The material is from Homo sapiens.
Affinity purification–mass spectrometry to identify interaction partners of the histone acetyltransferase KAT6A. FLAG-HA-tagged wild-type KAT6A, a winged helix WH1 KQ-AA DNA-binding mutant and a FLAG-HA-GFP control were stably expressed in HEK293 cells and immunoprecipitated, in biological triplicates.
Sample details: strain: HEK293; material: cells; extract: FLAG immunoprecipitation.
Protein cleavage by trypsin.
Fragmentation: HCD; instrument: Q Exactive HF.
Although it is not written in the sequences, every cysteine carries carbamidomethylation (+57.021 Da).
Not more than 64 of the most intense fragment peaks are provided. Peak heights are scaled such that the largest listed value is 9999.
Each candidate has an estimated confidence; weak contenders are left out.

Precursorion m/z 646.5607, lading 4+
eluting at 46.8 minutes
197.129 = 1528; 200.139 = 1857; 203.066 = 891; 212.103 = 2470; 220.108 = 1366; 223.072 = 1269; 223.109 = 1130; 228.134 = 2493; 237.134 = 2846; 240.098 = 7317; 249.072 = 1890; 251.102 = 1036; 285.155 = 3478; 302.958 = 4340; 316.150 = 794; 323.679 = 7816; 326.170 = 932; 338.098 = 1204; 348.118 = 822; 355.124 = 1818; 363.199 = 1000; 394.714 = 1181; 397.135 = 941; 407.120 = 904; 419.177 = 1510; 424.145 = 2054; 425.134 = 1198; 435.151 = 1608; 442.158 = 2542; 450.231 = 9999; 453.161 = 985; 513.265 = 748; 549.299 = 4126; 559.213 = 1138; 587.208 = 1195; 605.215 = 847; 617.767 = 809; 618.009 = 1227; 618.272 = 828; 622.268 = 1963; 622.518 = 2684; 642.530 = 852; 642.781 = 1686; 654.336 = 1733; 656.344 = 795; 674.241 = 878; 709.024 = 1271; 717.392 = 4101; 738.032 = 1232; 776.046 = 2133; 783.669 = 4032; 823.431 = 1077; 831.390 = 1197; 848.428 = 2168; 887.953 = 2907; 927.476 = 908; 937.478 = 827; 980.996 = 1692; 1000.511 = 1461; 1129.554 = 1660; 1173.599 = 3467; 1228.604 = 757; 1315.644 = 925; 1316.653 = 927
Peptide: EQDSYSVESEKKPEVMAPVSSTR
Conf.: very high, 99%
Not ruled out: none found
Observed mass: 2582.214 Da
Order not shown by the fragments: E1-Q2, D3-Y5, S6-V7, S9-K12, P13-V15, S21-R23
Marked peaks:
197.129 = 1528 "internal-PV"; 200.139 = 1857 "n/a"; 203.066 = 891 "internal-DS"; 212.103 = 2470 "n/a"; 220.108 = 1366 "n/a"; 223.072 = 1269 "n/a"; 223.109 = 1130 "internal-SY-CO"; 228.134 = 2493 "n/a"; 237.134 = 2846 "n/a"; 240.098 = 7317 "b2-H2O+"; 249.072 = 1890 "n/a"; 251.102 = 1036 "internal-SY"; 285.155 = 3478 "n/a"; 302.958 = 4340 "n/a"; 316.150 = 794 "internal-SVE"; 323.679 = 7816 "y6++"; 326.170 = 932 "internal-PEV"; 338.098 = 1204 "n/a"; 348.118 = 822 "n/a"; 355.124 = 1818 "b3-H2O+"; 363.199 = 1000 "y3+"; 394.714 = 1181 "n/a"; 397.135 = 941 "n/a"; 407.120 = 904 "n/a"; 419.177 = 1510 "n/a"; 424.145 = 2054 "n/a"; 425.134 = 1198 "n/a"; 435.151 = 1608 "n/a"; 442.158 = 2542 "b4-H2O+"; 450.231 = 9999 "y4+"; 453.161 = 985 "internal-DSYS"; 513.265 = 748 "n/a"; 549.299 = 4126 "y5+"; 559.213 = 1138 "n/a"; 587.208 = 1195 "n/a"; 605.215 = 847 "b5-H2O+"; 617.767 = 809 "n/a"; 618.009 = 1227 "n/a"; 618.272 = 828 "n/a"; 622.268 = 1963 "n/a"; 622.518 = 2684 "n/a"; 642.530 = 852 "n/a"; 642.781 = 1686 "n/a"; 654.336 = 1733 "y18+++"; 656.344 = 795 "n/a"; 674.241 = 878 "n/a"; 709.024 = 1271 "n/a"; 717.392 = 4101 "y7+"; 738.032 = 1232 "n/a"; 776.046 = 2133 "y21+++"; 783.669 = 4032 "n/a"; 823.431 = 1077 "y15++"; 831.390 = 1197 "n/a"; 848.428 = 2168 "y8+"; 887.953 = 2907 "y16++"; 927.476 = 908 "n/a"; 937.478 = 827 "n/a"; 980.996 = 1692 "y18++"; 1000.511 = 1461 "n/a"; 1129.554 = 1660 "n/a"; 1173.599 = 3467 "y11+"; 1228.604 = 757 "n/a"; 1315.644 = 925 "n/a"; 1316.653 = 927 "n/a"